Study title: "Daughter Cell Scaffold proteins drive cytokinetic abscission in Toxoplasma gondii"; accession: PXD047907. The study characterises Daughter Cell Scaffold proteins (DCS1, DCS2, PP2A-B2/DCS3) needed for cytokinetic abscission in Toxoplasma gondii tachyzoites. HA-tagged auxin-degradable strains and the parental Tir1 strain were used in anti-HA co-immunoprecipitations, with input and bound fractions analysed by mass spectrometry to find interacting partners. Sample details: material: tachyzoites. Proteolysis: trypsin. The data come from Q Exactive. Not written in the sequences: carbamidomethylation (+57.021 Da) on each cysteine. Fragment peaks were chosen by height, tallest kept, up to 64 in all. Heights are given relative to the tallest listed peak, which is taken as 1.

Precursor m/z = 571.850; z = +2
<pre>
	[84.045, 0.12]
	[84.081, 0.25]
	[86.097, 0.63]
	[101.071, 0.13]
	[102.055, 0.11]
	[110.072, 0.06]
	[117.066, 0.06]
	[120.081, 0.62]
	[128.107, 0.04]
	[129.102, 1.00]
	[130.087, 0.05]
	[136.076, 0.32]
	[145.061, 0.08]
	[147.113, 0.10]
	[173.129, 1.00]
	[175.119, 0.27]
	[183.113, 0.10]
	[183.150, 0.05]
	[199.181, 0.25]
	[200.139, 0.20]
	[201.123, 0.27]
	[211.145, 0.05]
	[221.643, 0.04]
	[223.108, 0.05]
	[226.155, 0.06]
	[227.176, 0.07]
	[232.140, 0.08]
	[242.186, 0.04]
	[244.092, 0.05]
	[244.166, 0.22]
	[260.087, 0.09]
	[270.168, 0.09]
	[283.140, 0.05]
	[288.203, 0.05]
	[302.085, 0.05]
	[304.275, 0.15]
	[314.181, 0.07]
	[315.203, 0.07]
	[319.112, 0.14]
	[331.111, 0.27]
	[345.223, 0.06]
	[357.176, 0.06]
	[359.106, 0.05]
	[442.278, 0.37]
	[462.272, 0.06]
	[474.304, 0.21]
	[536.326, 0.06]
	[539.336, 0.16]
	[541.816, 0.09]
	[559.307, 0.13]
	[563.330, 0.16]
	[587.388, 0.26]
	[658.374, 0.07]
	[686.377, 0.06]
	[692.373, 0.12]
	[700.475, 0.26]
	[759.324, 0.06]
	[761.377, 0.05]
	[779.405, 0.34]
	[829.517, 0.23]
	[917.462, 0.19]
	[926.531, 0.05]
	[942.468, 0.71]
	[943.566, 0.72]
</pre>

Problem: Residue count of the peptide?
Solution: The peptide is 10 residues long.

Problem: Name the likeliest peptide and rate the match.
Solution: AKNELLSVLR, probability 0.99

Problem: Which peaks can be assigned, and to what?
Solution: 84.05 [E-H2O immonium], 84.08 [K-NH3 immonium], 86.10 [L/I immonium], 102.06 [E immonium], 175.12 [y1], 183.11 [b2-NH3], 200.14 [b2], 288.20 [y2], 314.18 [b3], 357.18 [internal NEL], 474.30 [y4], 536.33 [y9++], 563.33 [precursor-NH3++], 587.39 [y5], 700.48 [y6], 829.52 [y7], 926.53 [y8-NH3], 943.57 [y8]

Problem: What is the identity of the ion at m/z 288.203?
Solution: Peak m/z 288.203 -> y2: the last 2 residues (LR), charge 1+.

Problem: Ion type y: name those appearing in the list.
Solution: y1, y2, y4, y5, y6, y7, y8 and y9.

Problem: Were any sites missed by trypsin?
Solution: 1, C-terminal to K2.